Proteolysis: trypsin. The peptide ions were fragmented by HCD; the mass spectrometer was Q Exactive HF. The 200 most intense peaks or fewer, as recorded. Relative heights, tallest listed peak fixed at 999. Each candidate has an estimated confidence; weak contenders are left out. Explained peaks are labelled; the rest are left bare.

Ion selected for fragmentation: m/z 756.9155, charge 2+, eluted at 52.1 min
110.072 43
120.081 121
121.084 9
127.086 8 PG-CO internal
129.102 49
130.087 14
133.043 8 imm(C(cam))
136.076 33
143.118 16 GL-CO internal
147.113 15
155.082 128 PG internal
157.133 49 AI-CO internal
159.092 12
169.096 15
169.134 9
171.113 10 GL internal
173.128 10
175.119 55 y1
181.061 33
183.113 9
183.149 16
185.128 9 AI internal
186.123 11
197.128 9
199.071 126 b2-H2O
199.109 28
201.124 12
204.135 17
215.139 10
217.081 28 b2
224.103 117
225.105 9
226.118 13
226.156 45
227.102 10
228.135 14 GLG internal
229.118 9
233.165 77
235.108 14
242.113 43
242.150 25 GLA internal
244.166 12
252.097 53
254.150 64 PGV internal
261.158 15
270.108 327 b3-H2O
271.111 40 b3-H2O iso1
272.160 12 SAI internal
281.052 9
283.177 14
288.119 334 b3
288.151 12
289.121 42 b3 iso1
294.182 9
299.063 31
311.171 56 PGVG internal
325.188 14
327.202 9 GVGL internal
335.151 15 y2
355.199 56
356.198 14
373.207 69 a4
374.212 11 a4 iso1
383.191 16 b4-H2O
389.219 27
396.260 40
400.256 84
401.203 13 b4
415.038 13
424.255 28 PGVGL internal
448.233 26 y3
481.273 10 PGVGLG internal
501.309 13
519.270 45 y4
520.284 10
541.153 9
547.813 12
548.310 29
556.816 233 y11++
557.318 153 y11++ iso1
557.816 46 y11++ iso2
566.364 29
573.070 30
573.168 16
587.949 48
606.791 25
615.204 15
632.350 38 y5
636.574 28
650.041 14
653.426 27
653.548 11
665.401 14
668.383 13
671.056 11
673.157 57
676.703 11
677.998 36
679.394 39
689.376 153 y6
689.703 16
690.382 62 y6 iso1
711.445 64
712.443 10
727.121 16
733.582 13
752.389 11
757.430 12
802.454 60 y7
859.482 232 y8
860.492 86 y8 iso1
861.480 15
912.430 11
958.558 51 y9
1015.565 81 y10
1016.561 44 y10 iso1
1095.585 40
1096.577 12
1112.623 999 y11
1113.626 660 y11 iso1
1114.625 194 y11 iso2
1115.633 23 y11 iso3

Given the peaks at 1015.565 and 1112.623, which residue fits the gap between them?
The spacing of 97.058 matches proline (P), whose residue mass is 97.053.

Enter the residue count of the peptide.
15 residues in total.

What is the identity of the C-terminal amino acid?
It is arginine (R).

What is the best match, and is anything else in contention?
1. ESAIPGVGLGLAIC[+57.0215]R - secure

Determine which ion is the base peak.
Assignment for m/z 1112.623: y11, i.e. the last 11 residues (PGVGLGLAICR), charge 1+.